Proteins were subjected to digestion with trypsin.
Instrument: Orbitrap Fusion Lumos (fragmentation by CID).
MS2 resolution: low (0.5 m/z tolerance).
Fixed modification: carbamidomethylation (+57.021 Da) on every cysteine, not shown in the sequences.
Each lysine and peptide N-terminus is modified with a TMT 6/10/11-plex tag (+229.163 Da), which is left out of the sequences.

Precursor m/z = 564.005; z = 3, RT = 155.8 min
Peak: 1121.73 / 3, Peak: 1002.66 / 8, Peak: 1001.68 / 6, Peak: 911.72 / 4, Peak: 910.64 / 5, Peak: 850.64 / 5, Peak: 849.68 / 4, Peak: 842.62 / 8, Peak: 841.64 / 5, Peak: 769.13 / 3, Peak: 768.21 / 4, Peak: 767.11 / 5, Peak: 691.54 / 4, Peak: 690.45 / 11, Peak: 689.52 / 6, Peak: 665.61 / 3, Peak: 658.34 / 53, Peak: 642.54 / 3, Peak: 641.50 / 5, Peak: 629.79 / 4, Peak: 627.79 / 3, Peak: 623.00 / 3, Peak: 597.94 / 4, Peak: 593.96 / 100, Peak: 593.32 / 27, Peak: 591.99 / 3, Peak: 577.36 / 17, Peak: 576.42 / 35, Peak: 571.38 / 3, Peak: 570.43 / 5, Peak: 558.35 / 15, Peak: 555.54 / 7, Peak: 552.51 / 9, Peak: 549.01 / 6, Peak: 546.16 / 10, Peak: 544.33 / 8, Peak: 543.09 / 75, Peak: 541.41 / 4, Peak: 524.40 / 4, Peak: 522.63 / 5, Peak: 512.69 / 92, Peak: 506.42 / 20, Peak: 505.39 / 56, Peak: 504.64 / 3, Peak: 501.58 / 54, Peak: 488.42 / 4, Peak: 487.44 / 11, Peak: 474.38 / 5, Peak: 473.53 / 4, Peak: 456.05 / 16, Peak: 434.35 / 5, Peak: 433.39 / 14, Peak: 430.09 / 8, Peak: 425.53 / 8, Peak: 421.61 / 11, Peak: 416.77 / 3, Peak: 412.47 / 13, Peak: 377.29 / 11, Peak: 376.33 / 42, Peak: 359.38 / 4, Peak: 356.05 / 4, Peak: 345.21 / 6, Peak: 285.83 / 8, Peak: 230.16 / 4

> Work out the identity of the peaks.
y1 (376.33), y2 (505.39), y3 (576.42), y4 (689.52), y5 (849.68), y5++ (425.53), b4 (641.50), b6 (841.64), b6++ (421.61), b7 (1001.68), b7++ (501.58), b9++ (593.32), b10++ (658.34), y2-H2O (487.44), b6-H2O++ (412.47), y1 iso1 (377.29), y2 iso1 (506.42), y3 iso1 (577.36)

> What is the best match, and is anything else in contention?
AVQLSLCLAEK, 99%

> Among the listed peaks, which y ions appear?
y1, y2, y3, y4 and y5.